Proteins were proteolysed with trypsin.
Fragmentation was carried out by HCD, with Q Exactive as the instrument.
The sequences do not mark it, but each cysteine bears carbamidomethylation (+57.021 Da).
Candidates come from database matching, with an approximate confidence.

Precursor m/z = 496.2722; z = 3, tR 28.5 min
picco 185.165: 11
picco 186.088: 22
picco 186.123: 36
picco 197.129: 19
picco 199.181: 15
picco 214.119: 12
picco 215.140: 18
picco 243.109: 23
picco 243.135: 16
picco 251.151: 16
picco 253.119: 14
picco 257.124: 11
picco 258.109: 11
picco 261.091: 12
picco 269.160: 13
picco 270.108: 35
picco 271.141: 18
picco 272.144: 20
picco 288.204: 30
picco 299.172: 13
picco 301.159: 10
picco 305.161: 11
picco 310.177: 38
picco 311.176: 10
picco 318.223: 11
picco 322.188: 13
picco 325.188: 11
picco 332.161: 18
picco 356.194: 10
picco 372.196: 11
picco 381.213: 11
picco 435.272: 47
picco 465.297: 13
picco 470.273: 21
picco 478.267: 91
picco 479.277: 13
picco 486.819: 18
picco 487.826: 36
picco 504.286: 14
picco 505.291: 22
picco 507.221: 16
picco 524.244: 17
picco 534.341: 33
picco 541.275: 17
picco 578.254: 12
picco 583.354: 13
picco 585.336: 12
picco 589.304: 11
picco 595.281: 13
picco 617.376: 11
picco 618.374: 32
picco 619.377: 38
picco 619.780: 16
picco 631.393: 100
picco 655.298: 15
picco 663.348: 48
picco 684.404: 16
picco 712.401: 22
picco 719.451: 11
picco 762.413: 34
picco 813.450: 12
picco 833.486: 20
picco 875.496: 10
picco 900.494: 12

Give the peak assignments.
310.177 y2 +YK | 381.213 y3 +A | 478.267 y4 +P | 663.348 y6 +GQ | 762.413 y7 +V | 875.496 y8 +I | 243.109 b3 +NGA | 356.194 b4 +L | 541.275 b6 +NA | 589.304 y5-17 | 524.244 b6-17 | 595.281 b7-17 | 257.124 internal NAA | 299.172 internal ALN | 332.161 internal PAY

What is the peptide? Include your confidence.
NGALNAAIVGQPAYK
Probability correct: 99%